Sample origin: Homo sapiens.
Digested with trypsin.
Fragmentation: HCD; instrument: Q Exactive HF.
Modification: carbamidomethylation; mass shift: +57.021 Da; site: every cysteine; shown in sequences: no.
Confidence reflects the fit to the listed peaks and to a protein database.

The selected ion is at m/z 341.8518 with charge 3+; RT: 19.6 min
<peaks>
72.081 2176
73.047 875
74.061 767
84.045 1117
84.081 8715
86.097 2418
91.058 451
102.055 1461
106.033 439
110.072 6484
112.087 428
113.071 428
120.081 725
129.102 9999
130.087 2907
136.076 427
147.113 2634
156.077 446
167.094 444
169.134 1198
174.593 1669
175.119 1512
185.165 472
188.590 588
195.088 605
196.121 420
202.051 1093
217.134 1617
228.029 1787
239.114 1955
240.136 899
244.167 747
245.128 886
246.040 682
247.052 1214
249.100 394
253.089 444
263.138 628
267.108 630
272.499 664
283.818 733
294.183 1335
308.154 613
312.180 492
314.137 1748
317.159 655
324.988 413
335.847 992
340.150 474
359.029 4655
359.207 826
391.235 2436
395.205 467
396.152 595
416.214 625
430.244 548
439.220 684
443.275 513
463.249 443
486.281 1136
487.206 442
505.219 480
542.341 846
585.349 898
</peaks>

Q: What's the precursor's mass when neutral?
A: The expression (m/z − 1.00728) × 3 evaluates to 1022.534 Da.

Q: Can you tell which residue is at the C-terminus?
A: K (lysine).

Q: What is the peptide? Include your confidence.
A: HTHEKPFK (near certain, 99%)

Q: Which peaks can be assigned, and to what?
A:
129.102  y(1)-H2O
84.081  Imm-K-NH3
110.072  Imm-H
130.087  y(1)-NH3
147.113  y(1)
391.235  y(3)
239.114  b(2)
102.055  Imm-E
294.183  y(2)
84.045  Imm-E-H2O
335.847  precursor-H2O+++
74.061  y(1)++
120.081  Imm-F
439.220  b(7)++
317.159  b(5)++
308.154  b(5)-H2O++
188.590  b(3)++
505.219  b(4)
395.205  int. HEK
487.206  b(4)-H2O
196.121  y(3)++

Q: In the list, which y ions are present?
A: y1, y2 and y3.

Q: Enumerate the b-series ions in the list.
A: b2, b3, b4, b5 and b7.